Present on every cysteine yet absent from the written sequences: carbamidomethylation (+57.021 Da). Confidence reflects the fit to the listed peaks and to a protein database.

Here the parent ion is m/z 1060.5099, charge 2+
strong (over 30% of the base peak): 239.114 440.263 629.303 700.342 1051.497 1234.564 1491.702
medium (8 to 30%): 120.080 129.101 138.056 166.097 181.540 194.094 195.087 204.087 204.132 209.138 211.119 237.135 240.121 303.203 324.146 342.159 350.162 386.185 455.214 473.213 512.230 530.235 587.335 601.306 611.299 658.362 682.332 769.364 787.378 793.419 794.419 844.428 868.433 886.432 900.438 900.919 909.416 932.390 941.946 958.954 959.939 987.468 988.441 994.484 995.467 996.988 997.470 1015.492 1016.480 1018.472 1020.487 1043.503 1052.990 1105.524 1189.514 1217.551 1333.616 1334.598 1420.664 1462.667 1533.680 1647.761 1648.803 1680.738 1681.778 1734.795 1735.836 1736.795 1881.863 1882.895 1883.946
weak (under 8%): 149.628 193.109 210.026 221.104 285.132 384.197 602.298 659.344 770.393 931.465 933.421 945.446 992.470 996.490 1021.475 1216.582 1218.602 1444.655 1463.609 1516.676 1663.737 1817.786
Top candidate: HTFSGVASVESSSGEAFHVGK
Match confidence: 0.99
Other candidates: n/a
Mods: none
Formula: C92H138N26O32
Precursor mass error: +3.9 ppm
Bond coverage: 18 of 20
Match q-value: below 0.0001
Protein's organism: Bos taurus
Fragment ions: 120.08 -> immonium F; 129.10 -> y1-H2O; 204.13 -> y2; 209.14 -> int HV-CO; 211.12 -> a2; 221.10 -> b2-H2O; 237.14 -> int HV; 239.11 -> b2; 240.12 -> b2 13C; 285.13 -> int FH; 303.20 -> y3; 386.19 -> b3; 440.26 -> y4; 473.21 -> b4; 512.23 -> b5-H2O; 530.24 -> b5; 587.34 -> y5; 601.31 -> a6; 611.30 -> b6-H2O; 629.30 -> b6; 658.36 -> y6; 682.33 -> b7-H2O; 700.34 -> b7; 769.36 -> b8-H2O; 770.39 -> y7-NH3; 787.38 -> b8; 844.43 -> y8; 868.43 -> b9-H2O; 886.43 -> b9; 909.42 -> b18(2+); 931.47 -> y9; 958.95 -> b19(2+); 987.47 -> b20(2+); 997.47 -> b10-H2O; 1015.49 -> b10; 1051.50 -> p-H2O(2+); 1105.52 -> y11; 1216.58 -> y12-H2O; 1217.55 -> y12-NH3; 1234.56 -> y12; 1333.62 -> b14; 1420.66 -> y14; 1444.66 -> b15-H2O; 1462.67 -> b15; 1491.70 -> y15; 1533.68 -> b16; 1680.74 -> b17; 1734.80 -> y18; 1817.79 -> b18; 1881.86 -> y19

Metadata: In terms of species, the sample is from Homo sapiens. Proteins were cut into peptides with trypsin. MS2 spectra: HCD, acquired on Orbitrap Eclipse.